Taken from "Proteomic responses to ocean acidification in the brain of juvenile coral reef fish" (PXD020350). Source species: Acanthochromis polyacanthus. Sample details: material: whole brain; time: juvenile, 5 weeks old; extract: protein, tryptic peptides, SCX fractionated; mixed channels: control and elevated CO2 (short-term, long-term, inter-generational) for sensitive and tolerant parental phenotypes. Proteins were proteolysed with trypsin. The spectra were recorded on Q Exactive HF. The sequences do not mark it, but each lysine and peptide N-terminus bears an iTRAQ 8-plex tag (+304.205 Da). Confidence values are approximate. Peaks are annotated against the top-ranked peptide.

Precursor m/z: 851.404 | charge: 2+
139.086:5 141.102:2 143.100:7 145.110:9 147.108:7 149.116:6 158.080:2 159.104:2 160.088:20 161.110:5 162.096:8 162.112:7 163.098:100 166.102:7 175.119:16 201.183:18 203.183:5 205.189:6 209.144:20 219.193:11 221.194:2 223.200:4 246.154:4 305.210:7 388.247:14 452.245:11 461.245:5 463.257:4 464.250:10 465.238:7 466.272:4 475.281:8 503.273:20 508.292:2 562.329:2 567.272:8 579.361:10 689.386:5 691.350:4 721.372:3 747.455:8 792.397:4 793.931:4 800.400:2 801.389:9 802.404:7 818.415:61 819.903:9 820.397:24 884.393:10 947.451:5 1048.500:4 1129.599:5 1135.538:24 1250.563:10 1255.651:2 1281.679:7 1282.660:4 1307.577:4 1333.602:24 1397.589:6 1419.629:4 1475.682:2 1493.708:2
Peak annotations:
175.119: y1+ +R
246.154: y2+ +A
461.245: y4+ +SQ
721.372: y6+ +PY
818.415: y7+ +P
947.451: y8+ +E
1048.500: y9+ +T
1135.538: y10+ +S
1250.563: y11+ +D
452.245: b1+ +M[Oxidation]
567.272: b2+ +D
884.393: b5+ +STE
800.400: y7-H2O+
801.389: y7-NH3+
503.273: b2-CH4SO+
691.350: b4-CH4SO+
820.397: b5-CH4SO+
305.210: cleaved tag
ID: M[Oxidation]DSTEPPYSQAR
ID confidence: 99%
Competing matches: none in contention
Modifications: oxidation on M1
Formula: C64[13C]7H112N19[15N]O26S
Bond coverage: 9 of 11
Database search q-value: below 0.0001
Observed mass: 1700.793 Da